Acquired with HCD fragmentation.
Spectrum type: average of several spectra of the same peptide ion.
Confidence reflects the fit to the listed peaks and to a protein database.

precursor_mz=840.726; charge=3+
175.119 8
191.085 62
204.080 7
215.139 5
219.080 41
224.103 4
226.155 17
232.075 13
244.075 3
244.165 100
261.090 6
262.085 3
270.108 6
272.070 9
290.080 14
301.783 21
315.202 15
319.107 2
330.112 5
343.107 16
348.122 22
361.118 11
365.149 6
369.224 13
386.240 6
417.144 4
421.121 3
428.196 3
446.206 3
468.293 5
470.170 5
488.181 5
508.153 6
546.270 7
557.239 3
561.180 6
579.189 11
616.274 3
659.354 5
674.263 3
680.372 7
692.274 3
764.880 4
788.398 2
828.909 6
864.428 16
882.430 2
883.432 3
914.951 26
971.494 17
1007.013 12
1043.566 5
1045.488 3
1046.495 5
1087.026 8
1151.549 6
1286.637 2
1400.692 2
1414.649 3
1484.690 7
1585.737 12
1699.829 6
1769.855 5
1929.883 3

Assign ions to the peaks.
a2 191.085 | internal C(cam)A-CO 204.080 | internal LT 215.139 | b2 219.080 | y2-H2O 226.155 | internal C(cam)A 232.075 | y2 244.165 | internal ME 261.090 | internal EC(cam)-CO 262.085 | internal EC(cam)-H2O 272.070 | internal EC(cam) 290.080 | y3 315.202 | b3-H2O 330.112 | internal EC(cam)A-H2O 343.107 | b3 348.122 | internal EC(cam)A 361.118 | y4 386.240 | internal MEC(cam) 421.121 | internal QQNG 428.196 | internal C(cam)ALT 446.206 | b4 508.153 | y5 546.270 | b5-H2O 561.180 | b5 579.189 | y6 659.354 | b6-H2O 674.263 | b6 692.274 | y14²⁺ 764.880 | y7 788.398 | y15²⁺ 828.909 | y16²⁺ 864.428 | y17²⁺ 914.951 | y18²⁺ 971.494 | y19²⁺ 1007.013 | y9 1043.566 | y20²⁺ 1087.026 | y21²⁺ 1151.549 | y13 1400.692

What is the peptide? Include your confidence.
SMEC(cam)ALTAQQNGADRVELC(cam)AAPK (99%)

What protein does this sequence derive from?
PF03932 family protein CutC (cutC, P67826), residues 10 to 32.

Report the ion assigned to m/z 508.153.
The ion observed at m/z 508.153 is b4. It represents the first 4 residues (SMEC), charge 1+.